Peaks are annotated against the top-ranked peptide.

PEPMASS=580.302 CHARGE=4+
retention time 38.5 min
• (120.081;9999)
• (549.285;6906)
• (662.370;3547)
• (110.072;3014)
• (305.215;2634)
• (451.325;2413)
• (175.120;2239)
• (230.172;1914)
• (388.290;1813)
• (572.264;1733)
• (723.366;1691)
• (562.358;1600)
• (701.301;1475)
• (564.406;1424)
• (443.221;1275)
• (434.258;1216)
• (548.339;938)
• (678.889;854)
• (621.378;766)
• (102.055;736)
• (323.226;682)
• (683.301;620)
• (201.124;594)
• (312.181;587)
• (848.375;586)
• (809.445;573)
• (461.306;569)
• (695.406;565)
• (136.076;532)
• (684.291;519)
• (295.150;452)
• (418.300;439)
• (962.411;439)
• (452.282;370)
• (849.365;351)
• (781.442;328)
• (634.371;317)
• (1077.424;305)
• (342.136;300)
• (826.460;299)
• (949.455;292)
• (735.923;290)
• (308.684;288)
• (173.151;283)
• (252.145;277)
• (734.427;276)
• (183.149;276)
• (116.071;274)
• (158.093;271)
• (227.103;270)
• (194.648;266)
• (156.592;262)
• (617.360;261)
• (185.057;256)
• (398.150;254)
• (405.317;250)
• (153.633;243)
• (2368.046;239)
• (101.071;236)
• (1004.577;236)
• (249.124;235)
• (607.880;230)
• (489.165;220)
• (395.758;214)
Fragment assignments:
| m/z | ion |
|---|---|
| 175.120 | y1 +R |
| 312.181 | y2 +H |
| 156.592 | y2++ |
| 443.221 | y3 +M |
| 572.264 | y4 +E |
| 701.301 | y5 +E |
| 848.375 | y6 +F |
| 962.411 | y7 +N |
| 434.258 | b1 +[+304.2071]-E |
| 549.285 | b2 +D |
| 662.370 | b3 +I |
| 809.445 | b4 +F |
| 621.378 | b5++ +K[+304.2071] |
| 678.889 | b6++ +D |
| 158.093 | y1-NH3 |
| 295.150 | y2-NH3 |
| 683.301 | y5-H2O |
| 634.371 | a3 |
| 781.442 | a4 |
| 398.150 | EMH internal |
| 548.339 | K[+304.2071]D internal |
| 695.406 | FK[+304.2071]D internal |
| 102.055 | imm E |
| 110.072 | imm H |
| 120.081 | imm F |
| 305.215 | whole tag |
Proposed peptides:
  [+304.2071]-EDIFK[+304.2071]DNFEEMHR, probability 0.99
Modified residues: a TMTpro tag on the N-terminus and a TMTpro tag on K5 | Theoretical neutral mass: 2317.1658 Da | Intensity explained: 67% | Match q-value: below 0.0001 | Protein's organism: Mus musculus | Stretches of unproven order: none

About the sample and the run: The sample analysed here came from Mus musculus. Sample details: material: medial prefrontal cortex. Proteolysis was carried out with trypsin. Acquisition instrument: Orbitrap Fusion Lumos.